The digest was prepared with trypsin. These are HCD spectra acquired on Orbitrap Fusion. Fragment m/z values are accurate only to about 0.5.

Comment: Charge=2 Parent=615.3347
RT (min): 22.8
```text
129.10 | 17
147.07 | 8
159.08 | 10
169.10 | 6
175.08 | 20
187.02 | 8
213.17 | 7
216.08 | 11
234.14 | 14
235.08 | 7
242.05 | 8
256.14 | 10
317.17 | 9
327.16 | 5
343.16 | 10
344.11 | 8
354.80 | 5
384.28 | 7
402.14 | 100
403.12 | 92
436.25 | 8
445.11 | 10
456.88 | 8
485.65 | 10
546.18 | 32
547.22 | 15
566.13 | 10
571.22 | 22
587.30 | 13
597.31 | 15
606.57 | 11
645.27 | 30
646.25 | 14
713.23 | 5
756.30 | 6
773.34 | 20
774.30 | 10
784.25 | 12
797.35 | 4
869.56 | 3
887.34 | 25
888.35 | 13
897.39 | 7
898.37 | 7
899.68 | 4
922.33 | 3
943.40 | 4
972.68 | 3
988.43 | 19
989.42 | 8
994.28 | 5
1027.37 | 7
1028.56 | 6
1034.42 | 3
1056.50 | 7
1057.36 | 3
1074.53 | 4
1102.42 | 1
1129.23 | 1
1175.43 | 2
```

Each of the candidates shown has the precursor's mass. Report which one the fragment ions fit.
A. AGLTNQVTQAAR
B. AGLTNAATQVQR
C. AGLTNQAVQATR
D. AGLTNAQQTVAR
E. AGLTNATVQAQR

It's A: AGLTNQVTQAAR.

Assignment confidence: very strong, 99%
Labelled peaks: 546.18: y5 | 645.27: y6 | 887.34: y8 | 175.08: y1 | 773.34: y7 | 988.43: y9 | 129.10: b2 | 547.22: y5 isotope | 646.25: y6 isotope | 888.35: y8 isotope | 606.57: precursor-H2O^2 | 343.16: b4 | 774.30: y7 isotope | 445.11: y4 | 485.65: y9-H2O^2 | 317.17: y3 | 242.05: b3 | 989.42: y9 isotope | 756.30: y7-NH3